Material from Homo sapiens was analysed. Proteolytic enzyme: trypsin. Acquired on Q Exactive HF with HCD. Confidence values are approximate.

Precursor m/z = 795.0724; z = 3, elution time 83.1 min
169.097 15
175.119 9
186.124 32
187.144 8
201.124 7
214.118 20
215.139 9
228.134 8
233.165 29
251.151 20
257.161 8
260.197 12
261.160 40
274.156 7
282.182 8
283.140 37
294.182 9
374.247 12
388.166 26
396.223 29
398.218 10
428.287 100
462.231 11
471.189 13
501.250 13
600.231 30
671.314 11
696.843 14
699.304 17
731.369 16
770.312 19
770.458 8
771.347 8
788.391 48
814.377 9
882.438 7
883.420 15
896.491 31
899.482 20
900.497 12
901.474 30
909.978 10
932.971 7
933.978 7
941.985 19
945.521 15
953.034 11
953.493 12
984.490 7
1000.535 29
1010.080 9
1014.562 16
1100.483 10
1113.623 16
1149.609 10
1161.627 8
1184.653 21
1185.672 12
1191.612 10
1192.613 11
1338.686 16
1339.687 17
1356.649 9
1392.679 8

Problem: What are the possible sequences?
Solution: NVC[Propionamide]LPPEM[Oxidation]EVALTEDQVPALK
Reliability: probable

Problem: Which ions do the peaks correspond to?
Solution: 186.124 (a2+); 214.118 (b2+); 260.197 (y2+); 282.182 (PAL internal); 388.166 (b3+); 396.223 (QVPA internal); 428.287 (y4+); 471.189 (PPEM[Oxidation] internal); 501.250 (b4+); 600.231 (PPEM[Oxidation]E internal); 699.304 (PPEM[Oxidation]EV internal); 899.482 (y8+); 909.978 (y17-CH4SO++); 932.971 (y17-H2O++); 941.985 (y17++); 1000.535 (y9+); 1100.483 (b9+); 1113.623 (y10+); 1184.653 (y11+)

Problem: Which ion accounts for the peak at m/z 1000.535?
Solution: Identity of m/z 1000.535: y9+ - the last 9 residues (TEDQVPALK), charge 1+.